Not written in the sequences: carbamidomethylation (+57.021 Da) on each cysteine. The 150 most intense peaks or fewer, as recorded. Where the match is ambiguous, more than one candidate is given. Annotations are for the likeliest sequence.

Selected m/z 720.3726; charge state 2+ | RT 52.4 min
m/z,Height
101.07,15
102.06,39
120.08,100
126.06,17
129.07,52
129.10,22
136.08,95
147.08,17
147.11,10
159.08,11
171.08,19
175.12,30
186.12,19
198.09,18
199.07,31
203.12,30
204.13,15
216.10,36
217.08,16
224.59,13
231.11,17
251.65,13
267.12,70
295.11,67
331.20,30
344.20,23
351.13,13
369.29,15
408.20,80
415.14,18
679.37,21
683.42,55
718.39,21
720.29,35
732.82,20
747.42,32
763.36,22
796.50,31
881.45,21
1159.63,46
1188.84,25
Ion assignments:
y1 147.11
y3 331.20
b2 295.11
b3 408.20
y1-H2O 129.10
b2-CH4SO 231.11
b3-CH4SO 344.20
a2 267.12
imm(F) 120.08
Sequence: M[Oxidation]FIVAVGNFNPSK
Posterior probability: 90%
Alternative assignments: nothing close
Share of listed intensity explained: 33%
Bonds covered: 4 of 12
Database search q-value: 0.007
Source protein: Peptidase M16 domain-containing protein (TPE_0594, S5ZSN0)
Protein positions: 227-239
Measured neutral mass: 1438.731 Da

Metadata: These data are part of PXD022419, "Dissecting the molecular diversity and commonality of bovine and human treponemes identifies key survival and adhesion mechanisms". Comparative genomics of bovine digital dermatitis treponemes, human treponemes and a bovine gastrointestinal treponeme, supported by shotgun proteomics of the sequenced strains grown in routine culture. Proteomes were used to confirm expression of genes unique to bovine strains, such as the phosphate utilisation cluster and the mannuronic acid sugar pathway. The sample: organism: Treponema pedis; material: cell pellet. Peptides were generated by digestion with trypsin. The instrument in this experiment was Q Exactive.